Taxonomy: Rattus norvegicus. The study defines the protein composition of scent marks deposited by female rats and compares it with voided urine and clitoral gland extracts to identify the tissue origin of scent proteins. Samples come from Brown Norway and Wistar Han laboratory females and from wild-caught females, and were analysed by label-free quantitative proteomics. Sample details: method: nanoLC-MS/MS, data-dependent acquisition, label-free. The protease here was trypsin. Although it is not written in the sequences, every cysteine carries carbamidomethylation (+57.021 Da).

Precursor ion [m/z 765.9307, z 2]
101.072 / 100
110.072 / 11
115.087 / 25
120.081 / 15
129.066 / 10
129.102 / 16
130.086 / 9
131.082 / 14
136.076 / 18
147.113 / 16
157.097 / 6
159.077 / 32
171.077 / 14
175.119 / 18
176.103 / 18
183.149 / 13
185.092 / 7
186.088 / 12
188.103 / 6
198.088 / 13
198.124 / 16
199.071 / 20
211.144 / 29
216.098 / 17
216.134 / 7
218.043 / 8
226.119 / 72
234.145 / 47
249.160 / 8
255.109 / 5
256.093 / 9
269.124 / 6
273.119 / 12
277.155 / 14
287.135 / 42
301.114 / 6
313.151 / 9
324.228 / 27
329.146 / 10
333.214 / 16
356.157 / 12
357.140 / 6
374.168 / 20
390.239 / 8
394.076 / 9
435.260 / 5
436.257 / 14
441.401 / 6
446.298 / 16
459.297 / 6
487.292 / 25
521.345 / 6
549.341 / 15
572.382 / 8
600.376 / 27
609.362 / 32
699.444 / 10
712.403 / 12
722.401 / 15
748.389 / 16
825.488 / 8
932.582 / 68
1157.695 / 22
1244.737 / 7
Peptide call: TGQSPQPLIYLVSK
ID confidence: high
Lower-ranked matches: nothing close
Modifications: none
Backbone bonds with an ion: 9 of 13
Protein: Ig-like domain-containing protein (ENSRNOG00000066431, M0RDZ5)
Species: Rattus norvegicus
Measured neutral mass: 1529.847 Da
Residues the ladder does not order: T1-G2, P5-Q6, P7-I9
Marked peaks: imm(Q) at 101.072 | y_1-H2O+ at 129.102 | y_1-NH3+ at 130.086 | a_2+ at 131.082 | imm(Y) at 136.076 | y_1+ at 147.113 | b_2+ at 159.077 | y_2-H2O+ at 216.134 | y_2+ at 234.145 | int. GQS-H2O at 255.109 | b_3-H2O+ at 269.124 | int. GQS at 273.119 | b_3+ at 287.135 | int. QSP at 313.151 | int. PLI at 324.228 | y_3+ at 333.214 | b_4-H2O+ at 356.157 | b_4-NH3+ at 357.140 | b_4+ at 374.168 | int. LIY at 390.239 | int. PQPL at 436.257 | y_4+ at 446.298 | int. PLIY at 487.292 | int. PQPLI at 549.341 | int. PLIYL at 600.376 | y_5+ at 609.362 | int. PLIYLV at 699.444 | int. PQPLIY at 712.403 | y_8+ at 932.582 | y_10+ at 1157.695 | y_11+ at 1244.737